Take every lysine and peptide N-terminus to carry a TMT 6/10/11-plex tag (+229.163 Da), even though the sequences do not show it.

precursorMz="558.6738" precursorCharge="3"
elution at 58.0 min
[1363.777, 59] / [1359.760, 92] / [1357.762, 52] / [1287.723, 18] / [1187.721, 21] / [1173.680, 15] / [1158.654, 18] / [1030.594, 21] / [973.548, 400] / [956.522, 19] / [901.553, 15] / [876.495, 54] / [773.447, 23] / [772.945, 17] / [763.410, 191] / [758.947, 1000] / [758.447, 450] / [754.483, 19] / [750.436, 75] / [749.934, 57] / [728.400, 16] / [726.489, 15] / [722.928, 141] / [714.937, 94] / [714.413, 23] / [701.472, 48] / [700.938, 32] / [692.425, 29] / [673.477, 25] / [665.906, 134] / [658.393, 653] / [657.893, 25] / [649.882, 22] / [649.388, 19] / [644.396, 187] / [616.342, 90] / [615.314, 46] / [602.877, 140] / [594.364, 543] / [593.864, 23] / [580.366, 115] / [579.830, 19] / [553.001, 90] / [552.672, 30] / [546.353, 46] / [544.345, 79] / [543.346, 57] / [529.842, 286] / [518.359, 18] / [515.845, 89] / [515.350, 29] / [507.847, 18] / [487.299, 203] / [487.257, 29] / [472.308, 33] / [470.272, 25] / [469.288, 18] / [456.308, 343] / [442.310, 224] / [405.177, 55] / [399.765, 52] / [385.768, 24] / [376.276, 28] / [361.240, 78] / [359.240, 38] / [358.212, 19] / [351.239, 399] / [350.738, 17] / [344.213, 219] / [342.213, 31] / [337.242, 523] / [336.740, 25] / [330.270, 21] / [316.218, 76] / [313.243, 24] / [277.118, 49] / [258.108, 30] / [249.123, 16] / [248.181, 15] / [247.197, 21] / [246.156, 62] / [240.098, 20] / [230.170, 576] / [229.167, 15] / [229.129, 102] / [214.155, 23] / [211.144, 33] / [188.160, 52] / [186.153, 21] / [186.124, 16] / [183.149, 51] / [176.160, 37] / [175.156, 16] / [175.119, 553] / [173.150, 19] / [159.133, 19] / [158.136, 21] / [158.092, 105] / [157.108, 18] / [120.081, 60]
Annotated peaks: [(175.119, "y(1)"), (246.156, "y(2)"), (359.240, "y(3)"), (487.299, "y(4)"), (616.342, "y(5)"), (763.410, "y(6)"), (876.495, "y(7)"), (973.548, "y(8)"), (665.906, "y(9)++"), (344.213, "b(1)"), (701.472, "b(2)"), (351.239, "b(2)++"), (399.765, "b(3)++"), (456.308, "b(4)++"), (529.842, "b(5)++"), (1187.721, "b(6)"), (594.364, "b(6)++"), (658.393, "b(7)++"), (714.937, "b(8)++"), (157.108, "y(1)-H2O"), (158.092, "y(1)-NH3"), (229.129, "y(2)-NH3"), (342.213, "y(3)-NH3"), (469.288, "y(4)-H2O"), (470.272, "y(4)-NH3"), (956.522, "y(8)-NH3"), (649.388, "b(7)-H2O++"), (649.882, "b(7)-NH3++"), (316.218, "a(1)"), (673.477, "a(2)"), (552.672, "precursor-H2O+++"), (553.001, "precursor-NH3+++"), (183.149, "int(PI-CO)"), (211.144, "int(PI)"), (240.098, "int(EQ-H2O)"), (249.123, "int(FE-CO)"), (258.108, "int(EQ)"), (277.118, "int(FE)"), (358.212, "int(PIF)"), (405.177, "int(FEQ)"), (487.257, "int(PIFE)"), (615.314, "int(PIFEQ)"), (728.400, "int(PIFEQI)"), (120.081, "imm F"), (230.170, "tag ion")]
Candidates, best first:
1. NKPIFEQIAR | 0.99
PTMs: only the fixed ones | Elemental formula: C71[13C]8H130N18[15N]2O19 | Theoretical neutral mass: 1673.0030 Da | Mass error: -2.1 ppm | Intensity explained: 58% | Backbone bonds with an ion: 9 of 9 | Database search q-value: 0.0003 | Protein match: Tiggrin (Tig, Q9VMD9) | Residues: 1559-1568 | Taxon: Drosophila melanogaster | Observed mass: 1673.000 Da | Residues the ladder does not order: none

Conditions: This one is from Drosophila melanogaster. Experimental condition: run type: fraction series; strain: w1118; material: thorax (skeletal muscle), male; mixed conditions: age 1 week and 8 weeks; fraction: 4. For digestion, trypsin was used. The instrument in this experiment was Orbitrap Fusion; ions were fragmented by HCD.